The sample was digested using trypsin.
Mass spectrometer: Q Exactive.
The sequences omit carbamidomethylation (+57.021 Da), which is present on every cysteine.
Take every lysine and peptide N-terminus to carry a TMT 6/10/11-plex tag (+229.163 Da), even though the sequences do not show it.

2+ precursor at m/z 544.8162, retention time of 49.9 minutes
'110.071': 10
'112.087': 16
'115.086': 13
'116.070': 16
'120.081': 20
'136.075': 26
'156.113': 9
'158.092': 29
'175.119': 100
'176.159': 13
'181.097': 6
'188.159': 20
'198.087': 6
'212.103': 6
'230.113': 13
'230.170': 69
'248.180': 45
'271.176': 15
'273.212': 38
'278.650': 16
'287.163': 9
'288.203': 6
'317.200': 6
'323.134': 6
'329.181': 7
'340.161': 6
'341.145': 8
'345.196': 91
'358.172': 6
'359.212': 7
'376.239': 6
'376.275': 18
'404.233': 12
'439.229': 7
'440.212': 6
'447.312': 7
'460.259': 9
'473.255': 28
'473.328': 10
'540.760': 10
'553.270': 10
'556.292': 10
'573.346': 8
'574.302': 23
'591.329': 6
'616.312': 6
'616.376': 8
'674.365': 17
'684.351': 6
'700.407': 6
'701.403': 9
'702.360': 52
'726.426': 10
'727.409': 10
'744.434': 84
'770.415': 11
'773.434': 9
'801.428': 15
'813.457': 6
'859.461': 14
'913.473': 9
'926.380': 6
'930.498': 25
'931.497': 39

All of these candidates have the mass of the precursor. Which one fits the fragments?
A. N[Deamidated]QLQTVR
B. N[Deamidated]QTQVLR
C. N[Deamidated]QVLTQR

B: N[Deamidated]QTQVLR.

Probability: 0.99
Assigned peaks: 175.119 is y1, 345.196 is b1, 744.434 is y6, 230.170 is intact tag, 702.360 is b4, 158.092 is y1-NH3, 473.255 is b2, 574.302 is b3, 674.365 is a4, 112.087 is imm. R-NH3, 271.176 is y2-NH3, 801.428 is b5, 230.113 is int QT, 726.426 is y6-H2O, 727.409 is y6-NH3, 556.292 is b3-H2O, 773.434 is a5, 616.376 is y5, 329.181 is int TQV, 288.203 is y2, 212.103 is int QT-H2O, 358.172 is int QTQ, 340.161 is int QTQ-H2O, 684.351 is b4-H2O, 317.200 is a1